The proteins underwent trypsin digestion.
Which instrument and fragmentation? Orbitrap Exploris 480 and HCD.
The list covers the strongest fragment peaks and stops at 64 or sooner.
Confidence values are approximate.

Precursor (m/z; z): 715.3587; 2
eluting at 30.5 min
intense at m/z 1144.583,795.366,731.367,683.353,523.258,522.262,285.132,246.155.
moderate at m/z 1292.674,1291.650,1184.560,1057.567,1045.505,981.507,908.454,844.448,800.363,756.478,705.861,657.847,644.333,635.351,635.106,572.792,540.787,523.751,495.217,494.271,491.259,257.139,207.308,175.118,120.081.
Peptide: DGLVHISM[Oxidation]LSDAR
Match confidence: 0.99
Other possibilities: none
Modified residues: oxidation on M8; Calculated monoisotopic mass: 1428.7031 Da; Precursor mass error: -0.2 ppm; Intensity explained: 65%; Precursor neutral mass: 1428.703 Da
Explained peaks: 175.12 [y1], 246.16 [y2], 795.37 [y7], 908.45 [y8], 1045.51 [y9], 523.26 [y9 2+], 1144.58 [y10], 572.79 [y10 2+], 657.85 [y12 2+], 522.26 [b5], 635.35 [b6], 1184.56 [b11], 644.33 [y6-CH4SO], 731.37 [y7-CH4SO], 844.45 [y8-CH4SO], 981.51 [y9-CH4SO], 491.26 [y9-CH4SO 2+], 494.27 [a5]